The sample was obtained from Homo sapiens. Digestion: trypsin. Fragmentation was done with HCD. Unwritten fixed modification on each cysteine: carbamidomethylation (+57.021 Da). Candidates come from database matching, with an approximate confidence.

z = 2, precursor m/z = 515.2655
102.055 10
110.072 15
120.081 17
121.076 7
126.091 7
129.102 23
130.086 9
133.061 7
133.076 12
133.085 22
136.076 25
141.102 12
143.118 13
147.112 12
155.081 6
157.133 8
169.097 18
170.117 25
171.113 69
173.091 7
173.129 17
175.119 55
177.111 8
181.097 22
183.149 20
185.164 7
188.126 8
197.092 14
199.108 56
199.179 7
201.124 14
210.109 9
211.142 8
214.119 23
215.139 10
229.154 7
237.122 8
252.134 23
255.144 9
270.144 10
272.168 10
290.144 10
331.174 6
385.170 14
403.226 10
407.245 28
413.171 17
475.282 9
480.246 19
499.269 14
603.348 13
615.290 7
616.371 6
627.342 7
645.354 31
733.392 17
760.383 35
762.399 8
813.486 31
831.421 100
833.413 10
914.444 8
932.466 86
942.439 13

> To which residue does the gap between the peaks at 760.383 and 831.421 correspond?
The step is 71.038; alanine (A) has residue mass 71.037 and matches it.

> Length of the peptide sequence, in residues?
9 residues in total.

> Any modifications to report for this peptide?
No, there is none to report.

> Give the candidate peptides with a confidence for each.
  PTADELLDR [99%]

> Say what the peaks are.
* 102.055 = immonium E
* 155.081 = TA-H2O internal
* 171.113 = a2
* 173.091 = TA internal
* 175.119 = y1
* 181.097 = b2-H2O
* 199.108 = b2
* 252.134 = b3-H2O
* 270.144 = b3
* 290.144 = y2
* 385.170 = b4
* 403.226 = y3
* 627.342 = y5-H2O
* 645.354 = y5
* 760.383 = y6
* 831.421 = y7
* 914.444 = y8-H2O
* 932.466 = y8

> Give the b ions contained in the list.
b2, b3 and b4.

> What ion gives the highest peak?
For m/z 831.421, the assignment is y7: the last 7 residues (ADELLDR), charge 1+.